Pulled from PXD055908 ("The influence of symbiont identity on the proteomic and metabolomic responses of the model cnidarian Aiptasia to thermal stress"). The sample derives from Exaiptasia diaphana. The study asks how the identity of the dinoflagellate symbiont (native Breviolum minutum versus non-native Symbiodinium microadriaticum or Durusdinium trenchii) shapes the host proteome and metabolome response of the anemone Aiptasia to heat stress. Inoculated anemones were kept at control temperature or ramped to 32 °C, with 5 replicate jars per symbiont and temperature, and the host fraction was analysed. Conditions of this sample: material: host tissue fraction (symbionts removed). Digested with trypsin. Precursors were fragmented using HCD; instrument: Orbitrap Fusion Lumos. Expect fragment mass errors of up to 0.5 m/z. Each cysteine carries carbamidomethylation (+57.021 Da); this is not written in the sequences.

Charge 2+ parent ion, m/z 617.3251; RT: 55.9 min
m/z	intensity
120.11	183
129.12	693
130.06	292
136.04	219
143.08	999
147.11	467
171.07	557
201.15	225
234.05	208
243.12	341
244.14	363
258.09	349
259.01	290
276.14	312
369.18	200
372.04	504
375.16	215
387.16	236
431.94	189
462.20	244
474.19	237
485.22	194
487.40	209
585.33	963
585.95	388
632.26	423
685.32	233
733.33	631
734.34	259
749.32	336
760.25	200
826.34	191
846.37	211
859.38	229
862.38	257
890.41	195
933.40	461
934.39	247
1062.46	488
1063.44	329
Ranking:
- [+42.0106]-AEELKM[+15.9949]VVEK [very strong, 99%]
Calculated monoisotopic mass: 1232.6322 Da
Explained intensity: 29%
Taxon: Exaiptasia diaphana
Order taken from the database: A1-E2, K5-M6
Peak labels:
- 147.11: y1
- 243.12: b2
- 258.09: y2-H2O
- 276.14: y2
- 372.04: b3
- 375.16: y3
- 431.94: y7++
- 474.19: y4
- 485.22: b4
- 487.40: y8-H2O++
- 749.32: y6
- 760.25: b6
- 859.38: b7
- 862.38: y7